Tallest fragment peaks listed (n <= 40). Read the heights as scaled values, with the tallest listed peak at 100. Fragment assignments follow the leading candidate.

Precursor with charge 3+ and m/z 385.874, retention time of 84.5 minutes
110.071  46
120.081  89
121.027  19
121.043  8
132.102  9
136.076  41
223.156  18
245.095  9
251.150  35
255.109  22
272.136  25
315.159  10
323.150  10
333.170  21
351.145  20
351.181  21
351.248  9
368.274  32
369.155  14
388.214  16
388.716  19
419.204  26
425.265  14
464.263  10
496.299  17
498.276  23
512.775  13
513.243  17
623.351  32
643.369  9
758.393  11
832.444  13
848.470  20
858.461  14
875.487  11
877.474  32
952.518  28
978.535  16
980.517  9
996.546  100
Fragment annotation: y1 +L at 132.10 | y3 +HR at 425.27 | y4 +A at 496.30 | y5 +F at 643.37 | y6 +D at 758.39 | b2 +HL at 251.15 | b4 +FD at 513.24 | a2 at 223.16 | immonium H at 110.07 | immonium F at 120.08
Assignment: HLFDFAHRL, probability 0.99
Modified residues: none
Elemental formula: C55H78N16O12
Theoretical neutral mass: 1154.5985 Da
Explained intensity: 29%
Cleavages seen: 6 of 8
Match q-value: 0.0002
Protein: Galectin-4 (LGALS4, P56470)
Location: 293-301
Protein's organism: Homo sapiens
Order taken from the database: H1-L2, H7-R8

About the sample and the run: The sample was taken from Homo sapiens. Sample conditions: material: primary tumor tissue (colon); clinical group: colorectal adenocarcinoma; extract: HLA class I peptides (W6/32 immunoprecipitation). Enzyme: none (no digestion step). Note that the instrument was Orbitrap Ascend.